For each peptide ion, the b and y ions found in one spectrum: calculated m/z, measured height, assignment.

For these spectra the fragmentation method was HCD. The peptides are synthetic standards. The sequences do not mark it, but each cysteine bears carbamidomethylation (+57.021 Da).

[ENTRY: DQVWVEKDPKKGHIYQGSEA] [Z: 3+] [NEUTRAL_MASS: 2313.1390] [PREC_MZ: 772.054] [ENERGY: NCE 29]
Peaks
[244.093, 100] [b2]  [657.844, 74] [y12^2]  [1000.473, 48] [b8]  [343.161, 38] [b3]  [986.500, 35] [y17^2]  [613.314, 19] [b10^2]
[1036.034, 17] [y18^2]  [893.460, 15] [y16^2]  [529.241, 14] [b4]  [843.926, 8] [y15^2]  [628.309, 8] [b5]  [830.944, 8] [b14^2]
[912.476, 7] [b15^2]  [491.210, 7] [y5]  [976.505, 7] [b16^2]  [1048.532, 6] [b18^2]  [1314.680, 6] [y12]  [654.273, 6] [y6]
[219.098, 5] [y2]  [1005.016, 4] [b17^2]  [779.405, 4] [y14^2]  [1089.532, 4] [y10]  [363.151, 3] [y4]  [774.402, 3] [b13^2]
[961.437, 3] [y9]  [885.446, 3] [b7]  [306.130, 3] [y3]  [1225.621, 2] [b10]  [767.357, 2] [y7]  [609.317, 2] [y11^2]
[715.357, 2] [y13^2]
//

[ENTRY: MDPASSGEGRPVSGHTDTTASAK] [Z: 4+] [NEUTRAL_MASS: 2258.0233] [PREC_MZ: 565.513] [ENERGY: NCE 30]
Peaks
[671.659, 100] [y21^3]  [615.629, 65] [y19^3]  [922.940, 43] [y19^2]  [639.308, 42] [y20^3]  [247.075, 32] [b2]  [958.459, 19] [y20^2]
[879.424, 17] [y18^2]  [586.619, 15] [y18^3]  [835.908, 14] [y17^2]  [794.389, 12] [y8]  [710.002, 11] [y22^3]  [147.113, 11] [y1]
[693.341, 9] [y7]  [578.314, 8] [y6]  [742.876, 7] [y15^2]  [495.587, 6] [y15^3]  [557.608, 6] [y17^3]  [807.398, 3] [y16^2]
[636.315, 2] [y13^2]  [305.182, 2] [y3]  [538.254, 2] [y11^2]  [218.150, 2] [y2]  [466.228, 2] [y9^2]
//

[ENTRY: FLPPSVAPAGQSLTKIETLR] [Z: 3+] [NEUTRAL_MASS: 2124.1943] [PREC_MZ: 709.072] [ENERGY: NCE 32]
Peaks
[707.407, 100] [y13^2]  [933.028, 66] [y18^2]  [884.502, 54] [y17^2]  [742.925, 46] [y14^2]  [631.377, 40] [y5]  [860.520, 35] [y7]
[1413.806, 26] [y13]  [835.975, 23] [y16^2]  [759.472, 20] [y6]  [518.293, 19] [y4]  [261.160, 18] [b2]  [792.459, 14] [y15^2]
[1060.636, 14] [y9]  [175.119, 13] [y1]  [623.362, 9] [y11^2]  [430.764, 8] [y7^2]  [973.604, 8] [y8]  [530.822, 7] [y9^2]
[389.251, 7] [y3]  [380.240, 7] [y6^2]  [658.880, 6] [y12^2]  [1484.843, 5] [y14]  [1245.716, 4] [y11]  [487.306, 4] [y8^2]
[1188.695, 4] [y10]  [1316.753, 3] [y12]  [594.851, 2] [y10^2]  [288.203, 2] [y2]
//

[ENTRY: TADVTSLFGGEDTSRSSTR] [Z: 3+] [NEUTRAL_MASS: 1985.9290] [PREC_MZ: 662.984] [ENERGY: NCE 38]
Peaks
[288.119, 100] [b3]  [800.882, 85] [y15^2]  [650.300, 60] [y12^2]  [750.358, 56] [y14^2]  [397.709, 54] [y7^2]  [173.092, 50] [b2]
[576.766, 38] [y11^2]  [907.929, 33] [y17^2]  [850.416, 31] [y16^2]  [706.842, 29] [y13^2]  [175.119, 25] [y1]  [455.223, 16] [y8^2]
[450.231, 14] [y4]  [794.411, 10] [y7]  [548.255, 9] [y10^2]  [387.187, 7] [b4]  [363.199, 5] [y3]  [1152.524, 4] [y11]
[943.448, 4] [y18^2]  [276.167, 2] [y2]  [519.744, 2] [y9^2]  [1299.592, 1] [y12]  [488.235, 1] [b5]  [575.267, 1] [b6]
[347.186, 1] [y6^2]
//

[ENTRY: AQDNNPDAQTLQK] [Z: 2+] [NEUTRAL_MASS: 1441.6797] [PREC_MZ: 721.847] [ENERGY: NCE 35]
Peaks
[900.479, 100] [y8]  [200.103, 33] [b2]  [688.399, 24] [y6]  [147.113, 23] [y1]  [1243.591, 17] [y11]  [315.130, 17] [b3]
[489.303, 17] [y4]  [803.426, 14] [y7]  [1014.521, 12] [y9]  [450.743, 10] [y8^2]  [388.255, 10] [y3]  [275.171, 9] [y2]
[1128.564, 9] [y10]  [617.362, 8] [y5]  [543.216, 7] [b5]  [429.173, 5] [b4]
//

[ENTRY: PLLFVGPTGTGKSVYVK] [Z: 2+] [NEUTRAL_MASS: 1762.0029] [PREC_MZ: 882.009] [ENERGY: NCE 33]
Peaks
[211.144, 100] [b2]  [1193.652, 98] [y12]  [324.228, 93] [b3]  [471.297, 60] [b4]  [1136.631, 43] [y11]  [882.508, 42] [b9]
[1292.721, 33] [y13]  [1439.789, 18] [y14]  [570.365, 17] [b5]  [938.531, 12] [y9]  [597.330, 12] [y12^2]  [409.245, 12] [y3]
[147.113, 11] [y1]  [780.461, 9] [y7]  [595.345, 9] [y5]  [246.181, 9] [y2]  [776.940, 8] [y15^2]  [646.864, 7] [y13^2]
[720.398, 7] [y14^2]  [627.386, 6] [b6]  [568.819, 6] [y11^2]  [1039.578, 5] [y10]  [1552.873, 4] [y15]  [723.440, 4] [y6]
[508.313, 4] [y4]  [628.356, 2] [b13^2]  [1040.578, 2] [b11]  [1517.836, 1] [b15]
//

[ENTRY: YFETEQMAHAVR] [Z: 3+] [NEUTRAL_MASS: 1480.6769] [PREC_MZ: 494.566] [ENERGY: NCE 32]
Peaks
[553.320, 100] [y5]  [684.361, 85] [y6]  [521.759, 81] [y9^2]  [482.283, 78] [y4]  [586.280, 65] [y10^2]  [812.420, 62] [y7]
[345.224, 51] [y3]  [175.119, 50] [y1]  [659.814, 39] [y11^2]  [311.139, 38] [b2]  [941.462, 30] [y8]  [471.235, 25] [y8^2]
[1042.510, 21] [y9]  [274.187, 20] [y2]  [406.713, 19] [y7^2]  [241.645, 13] [y4^2]  [342.684, 6] [y6^2]  [277.164, 6] [y5^2]
[440.182, 4] [b3]  [1171.552, 2] [y10]
//

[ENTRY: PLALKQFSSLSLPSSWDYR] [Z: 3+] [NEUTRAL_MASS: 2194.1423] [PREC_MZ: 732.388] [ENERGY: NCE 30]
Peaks
[910.405, 100] [y7]  [455.706, 38] [y7^2]  [338.182, 20] [y2]  [813.353, 11] [y6]  [1110.521, 10] [y9]  [211.144, 10] [b2]
[586.837, 9] [b11^2]  [282.181, 8] [b3]  [1023.489, 7] [y8]  [175.119, 6] [y1]  [726.321, 6] [y5]  [1172.667, 5] [b11]
[1285.751, 5] [b12]  [395.265, 4] [b4]  [972.551, 4] [b9]  [486.779, 3] [b9^2]  [512.248, 3] [y8^2]  [1085.635, 3] [b10]
[543.321, 2] [b10^2]  [523.360, 2] [b5]  [453.209, 2] [y3]  [993.010, 2] [y17^2]  [798.487, 2] [b7]  [643.379, 1] [b12^2]
[443.263, 1] [b8^2]
//